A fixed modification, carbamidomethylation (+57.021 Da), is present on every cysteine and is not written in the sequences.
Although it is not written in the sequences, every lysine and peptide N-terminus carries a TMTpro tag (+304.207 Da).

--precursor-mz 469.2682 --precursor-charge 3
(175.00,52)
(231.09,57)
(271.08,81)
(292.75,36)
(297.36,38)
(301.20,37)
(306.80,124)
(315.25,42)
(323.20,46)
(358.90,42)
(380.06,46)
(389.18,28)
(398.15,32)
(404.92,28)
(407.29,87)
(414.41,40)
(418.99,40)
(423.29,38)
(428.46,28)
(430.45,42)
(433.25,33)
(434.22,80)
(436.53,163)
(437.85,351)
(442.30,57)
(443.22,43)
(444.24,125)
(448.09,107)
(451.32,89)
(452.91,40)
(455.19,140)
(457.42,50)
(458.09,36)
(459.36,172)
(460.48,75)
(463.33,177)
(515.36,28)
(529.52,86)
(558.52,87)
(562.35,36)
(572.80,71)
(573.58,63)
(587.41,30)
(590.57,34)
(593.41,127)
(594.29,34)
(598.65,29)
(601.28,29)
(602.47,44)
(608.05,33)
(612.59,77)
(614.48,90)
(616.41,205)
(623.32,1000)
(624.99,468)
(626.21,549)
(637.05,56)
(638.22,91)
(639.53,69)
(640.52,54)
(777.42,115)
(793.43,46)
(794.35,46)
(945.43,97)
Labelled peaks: 593.41 y5 | 297.36 y5 2+ | 777.42 y7 | 945.43 y9 | 558.52 b2 | 407.29 b5 2+ | 529.52 b7 2+ | 616.41 b9 2+ | 463.33 precursor-H2O 3+ | 594.29 y5 M+1
Proposed peptide: RPAPSPFSSR
How sure: 0.95
Modifications: only the fixed ones | Chemical formula: C56[13C]7H101N17[15N]2O17 | Calculated monoisotopic mass: 1404.7798 Da | Mass error: +2.1 ppm | Cleavages seen: 6 of 9 | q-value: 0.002 | From protein: Autophagy-related protein 2 homolog B (Atg2b, Q80XK6) | Species: Mus musculus | Neutral mass: 1404.783 Da | Order taken from the database: P4-S5, P6-F7

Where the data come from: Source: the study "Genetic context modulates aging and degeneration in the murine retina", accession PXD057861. The biological material was derived from Mus musculus. Recorded for this sample: material: retina; mixed conditions: nine mouse strains at 4, 12 and 18 months, both sexes, plus pooled carrier channel. Digested with trypsin. Mass spectrometer: Orbitrap Eclipse. Fragmentation method: CID. Low-resolution MS/MS; allow 0.5 m/z on fragment masses.